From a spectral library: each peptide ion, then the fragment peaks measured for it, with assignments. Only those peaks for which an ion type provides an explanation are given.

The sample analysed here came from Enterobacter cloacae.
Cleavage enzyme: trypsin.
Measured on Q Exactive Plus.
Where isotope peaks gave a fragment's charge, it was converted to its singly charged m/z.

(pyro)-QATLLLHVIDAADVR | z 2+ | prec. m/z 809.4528
1617.903;1000 (prec)
1344.722;313 (b13)
1108.614;425 (y10)
1087.618;98 (b10)
995.531;729 (y9)
858.471;288 (y8)
760.434;305 (b7)
759.401;244 (y7)
646.321;107 (y6)
531.293;234 (y5)
510.295;318 (b5)
397.210;465 (b4)
379.199;85 (b4-H2O)
369.215;157 (a4)
274.188;913 (y2)
175.120;205 (y1)
Posterior probability: 99%

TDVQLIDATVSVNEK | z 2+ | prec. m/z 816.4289
1316.716;110 (y12)
1299.682;131 (y12-NH3)
1298.705;150 (y12-H2O)
1188.652;569 (y11)
1075.565;944 (y10)
962.481;1000 (y9)
847.454;353 (y8)
776.419;339 (y7)
758.402;82 (y7-H2O)
675.368;182 (y6)
576.300;487 (y5)
557.294;382 (b5)
540.271;99 (b5-NH3)
539.283;91 (b5-H2O)
529.302;97 (a5)
489.268;133 (y4)
444.210;341 (b4)
390.199;294 (y3)
373.173;67 (y3-NH3)
343.163;97 (int(DVQ))
341.217;110 (int(VQL))
316.151;256 (b3)
242.150;104 (int(QL))
228.135;314 (int(VQ))
217.082;337 (b2)
129.103;84 (y1-H2O)
Posterior probability: 99%

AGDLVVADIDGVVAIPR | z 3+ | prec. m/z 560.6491
826.478;289 (y8)
741.375;52 (b8)
711.455;229 (y7)
654.431;53 (y6)
555.365;1000 (y5)
456.296;818 (y4)
456.242;123 (b5)
428.253;97 (a5)
385.255;278 (y3)
357.178;173 (b4)
329.182;155 (a4)
286.140;153 (int(GDL))
278.183;48 (y5++)
272.172;317 (y2)
255.146;173 (y2-NH3)
244.093;258 (b3)
229.117;55 (int(DL))
213.158;58 (int(LV))
201.124;145 (int(DL-CO))
199.143;49 (int(VV))
185.164;47 (int(LV-CO))
185.128;82 (int(AI))
175.119;254 (y1)
171.149;81 (int(VV-CO))
171.113;93 (int(VA))
157.134;98 (int(AI-CO))
143.118;88 (int(VA-CO))
Posterior probability: 99%